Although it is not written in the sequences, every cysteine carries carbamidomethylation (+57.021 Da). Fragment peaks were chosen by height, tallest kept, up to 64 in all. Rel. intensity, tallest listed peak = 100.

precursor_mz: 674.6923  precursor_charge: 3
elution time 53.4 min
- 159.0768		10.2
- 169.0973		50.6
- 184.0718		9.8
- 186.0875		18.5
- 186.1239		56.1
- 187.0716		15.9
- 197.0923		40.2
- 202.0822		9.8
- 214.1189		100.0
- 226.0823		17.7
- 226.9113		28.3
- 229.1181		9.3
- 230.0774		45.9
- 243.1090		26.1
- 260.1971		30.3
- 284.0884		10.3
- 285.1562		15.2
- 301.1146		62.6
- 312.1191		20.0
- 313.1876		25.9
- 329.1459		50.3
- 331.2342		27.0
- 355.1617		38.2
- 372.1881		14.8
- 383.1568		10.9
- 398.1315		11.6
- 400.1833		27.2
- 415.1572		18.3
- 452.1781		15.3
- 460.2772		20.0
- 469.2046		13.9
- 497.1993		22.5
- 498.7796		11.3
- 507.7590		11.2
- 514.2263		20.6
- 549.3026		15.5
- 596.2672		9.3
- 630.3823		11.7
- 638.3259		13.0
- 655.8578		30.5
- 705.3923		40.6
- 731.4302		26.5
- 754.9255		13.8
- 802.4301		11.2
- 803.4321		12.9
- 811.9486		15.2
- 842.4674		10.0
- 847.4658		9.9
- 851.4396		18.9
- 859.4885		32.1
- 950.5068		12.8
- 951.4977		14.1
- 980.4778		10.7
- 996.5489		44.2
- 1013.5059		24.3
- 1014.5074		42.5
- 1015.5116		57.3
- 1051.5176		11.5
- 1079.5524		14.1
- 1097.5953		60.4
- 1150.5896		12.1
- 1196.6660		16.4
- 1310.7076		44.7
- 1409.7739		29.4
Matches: {"VNDANVVNVTHQTAVEALK": 0.99}
Modified residues: none
Molecular formula: C86H144N26O30
Share of listed intensity explained: 70%
Residues whose order the peaks leave open: V1-N2, A14-V15, L18-K19
Fragment annotation:
y2	260.1971
y3	331.2342
y4	460.2772
y6	630.3823
y7	731.4302
y8	859.4885
y9	996.5489
y9^2	498.7796
y10	1097.5953
y10^2	549.3026
y11	1196.6660
y12	1310.7076
y12^2	655.8578
y13	1409.7739
y13^2	705.3923
y14^2	754.9255
y15^2	811.9486
y16^2	847.4658
b2	214.1189
b3	329.1459
b4	400.1833
b5	514.2263
y8-17	842.4674
y15-17^2	803.4321
b2-17	197.0923
b3-17	312.1191
b4-17	383.1568
b5-17	497.1993
b6-17	596.2672
a2	186.1239
a4	372.1881
DA-28 internal	159.0768
AN internal	186.0875
DA internal	187.0716
ND-28 internal	202.0822
VE internal	229.1181
ND internal	230.0774
ANV internal	285.1562
NDA internal	301.1146
NVV internal	313.1876
NDAN internal	415.1572

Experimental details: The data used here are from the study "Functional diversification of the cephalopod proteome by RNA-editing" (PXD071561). Species of origin: Doryteuthis pealeii. The digesting enzyme was trypsin. Spectra were recorded on Orbitrap Exploris 480 using HCD fragmentation.